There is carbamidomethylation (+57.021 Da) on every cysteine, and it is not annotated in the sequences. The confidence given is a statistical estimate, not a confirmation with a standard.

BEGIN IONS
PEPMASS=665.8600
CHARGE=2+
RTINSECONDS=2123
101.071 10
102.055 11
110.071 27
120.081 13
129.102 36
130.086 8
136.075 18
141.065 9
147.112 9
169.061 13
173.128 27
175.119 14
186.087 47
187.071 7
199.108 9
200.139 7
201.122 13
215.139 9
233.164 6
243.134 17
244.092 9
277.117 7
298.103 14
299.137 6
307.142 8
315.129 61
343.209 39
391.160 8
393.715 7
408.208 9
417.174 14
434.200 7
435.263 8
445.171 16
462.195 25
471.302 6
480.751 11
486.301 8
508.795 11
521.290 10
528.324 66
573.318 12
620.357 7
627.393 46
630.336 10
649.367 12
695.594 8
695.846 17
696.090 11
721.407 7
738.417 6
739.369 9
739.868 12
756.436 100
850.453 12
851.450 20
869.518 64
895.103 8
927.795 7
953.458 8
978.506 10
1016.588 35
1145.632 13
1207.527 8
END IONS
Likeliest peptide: ANEFIEVGKPAR
P(correct): 99%
Modifications: none; Elemental formula: C59H95N17O18; Explained intensity: 62%; Source protein: Eukaryotic translation initiation factor 3 subunit A (100116055, A0A7M7GFH7); Position in protein: 15-26; Species: Nasonia vitripennis; Neutral mass: 1329.705 Da; Stretches of unproven order: P10-A11
Peaks accounted for:
  175.119 y1
  343.209 y3
  471.302 y4
  528.324 y5
  627.393 y6
  756.436 y7
  869.518 y8
  435.263 y8++
  1016.588 y9
  508.795 y9++
  1145.632 y10
  573.318 y10++
  630.336 y11++
  186.087 b2
  315.129 b3
  462.195 b4
  738.417 y7-H2O
  169.061 b2-NH3
  298.103 b3-NH3
  445.171 b4-NH3
  434.200 a4
  215.139 int IE-CO
  243.134 int IE
  244.092 int NE
  277.117 int EF
  391.160 int NEF
  102.055 imm E
  120.081 imm F

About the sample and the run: The specimen is from Nasonia vitripennis. Proteins were subjected to digestion with trypsin. The measurements were made on Q Exactive HF.